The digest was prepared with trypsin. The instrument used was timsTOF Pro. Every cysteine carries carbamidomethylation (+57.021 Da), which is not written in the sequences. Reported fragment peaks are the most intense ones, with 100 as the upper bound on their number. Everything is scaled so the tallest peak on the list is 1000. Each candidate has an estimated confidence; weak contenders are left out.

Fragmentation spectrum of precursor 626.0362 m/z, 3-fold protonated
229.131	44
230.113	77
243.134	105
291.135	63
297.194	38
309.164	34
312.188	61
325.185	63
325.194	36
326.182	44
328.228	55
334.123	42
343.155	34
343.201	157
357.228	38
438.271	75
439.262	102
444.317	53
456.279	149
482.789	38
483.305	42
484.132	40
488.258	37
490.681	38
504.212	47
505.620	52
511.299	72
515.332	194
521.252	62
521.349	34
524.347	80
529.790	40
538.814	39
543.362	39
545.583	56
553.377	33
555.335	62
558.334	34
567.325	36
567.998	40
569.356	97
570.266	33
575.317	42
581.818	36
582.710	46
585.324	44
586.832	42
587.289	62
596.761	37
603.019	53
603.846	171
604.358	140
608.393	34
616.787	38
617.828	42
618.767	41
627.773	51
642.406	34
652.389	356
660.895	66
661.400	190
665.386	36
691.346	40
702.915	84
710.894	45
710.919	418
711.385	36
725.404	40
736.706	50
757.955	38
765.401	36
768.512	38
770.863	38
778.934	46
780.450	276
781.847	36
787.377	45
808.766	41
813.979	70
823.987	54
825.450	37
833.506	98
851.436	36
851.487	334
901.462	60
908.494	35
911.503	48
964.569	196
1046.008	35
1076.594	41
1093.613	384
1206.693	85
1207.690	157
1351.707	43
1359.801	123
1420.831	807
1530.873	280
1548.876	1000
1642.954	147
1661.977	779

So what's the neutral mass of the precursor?
Neutral mass = 3 × (m/z − 1.00728) = 1875.087 Da.

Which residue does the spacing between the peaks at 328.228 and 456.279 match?
The residue mass of glutamine (Q) is 128.059, which matches the gap of 128.051.

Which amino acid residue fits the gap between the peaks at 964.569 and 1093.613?
That is a gap of 129.044, so it matches glutamate (E) (residue mass 129.043).

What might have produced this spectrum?
TILQTIIEIAQHQVIR - 99%

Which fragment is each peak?
1548.876,y13
1420.831,y12
1661.977,y14
710.919,y12++
1093.613,y9
652.389,y5
851.487,y7
1530.873,y13-H2O
780.450,y6
964.569,y8
515.332,y4
603.846,y10++
343.201,internal LQT
1207.690,b11-NH3
456.279,b4
243.134,internal IE
439.262,b4-NH3
1206.693,y10
230.113,internal QT
438.271,b4-H2O
325.185,internal LQT-H2O
328.228,b3
1076.594,y9-NH3
482.789,y8++